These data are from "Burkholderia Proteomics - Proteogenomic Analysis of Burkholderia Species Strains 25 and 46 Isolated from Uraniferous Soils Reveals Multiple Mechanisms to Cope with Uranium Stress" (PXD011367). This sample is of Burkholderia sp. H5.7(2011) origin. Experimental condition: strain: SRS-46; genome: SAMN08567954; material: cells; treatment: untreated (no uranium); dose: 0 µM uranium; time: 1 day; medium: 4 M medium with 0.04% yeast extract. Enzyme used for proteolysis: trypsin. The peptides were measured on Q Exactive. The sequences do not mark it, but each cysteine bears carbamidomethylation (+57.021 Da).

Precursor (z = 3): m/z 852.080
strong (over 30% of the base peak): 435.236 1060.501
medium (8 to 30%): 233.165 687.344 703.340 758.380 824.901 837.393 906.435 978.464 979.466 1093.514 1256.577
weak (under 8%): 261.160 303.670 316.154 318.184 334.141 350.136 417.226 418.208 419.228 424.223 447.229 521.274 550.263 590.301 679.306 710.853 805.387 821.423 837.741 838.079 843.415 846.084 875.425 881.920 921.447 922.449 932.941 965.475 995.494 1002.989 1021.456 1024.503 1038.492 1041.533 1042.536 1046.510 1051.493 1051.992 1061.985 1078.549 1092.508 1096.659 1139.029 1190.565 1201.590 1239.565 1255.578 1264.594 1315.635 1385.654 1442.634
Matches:
1) FIADSRDTATGERLDNLEDPYR [0.99]
Modified residues: none; Calculated mass: 2553.2096 Da; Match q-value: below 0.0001; Observed mass: 2553.218 Da
Fragment annotation: 435.236 is y3; 550.263 is y4; 679.306 is y5; 1021.456 is y8; 875.425 is y15++; 932.941 is y16++; 261.160 is b2; 447.229 is b4; 805.387 is b7; 906.435 is b8; 1264.594 is b12; 710.853 is b13++; 824.901 is b15++; 881.920 is b16++; 1002.989 is b18++; 1060.501 is b19++; 1190.565 is b21++; 417.226 is y3-H2O; 418.208 is y3-NH3; 1139.029 is y20-NH3++; 758.380 is b14-H2O++; 1051.493 is b19-H2O++; 1051.992 is b19-NH3++; 233.165 is a2; 419.228 is a4; 846.084 is parent-H2O+++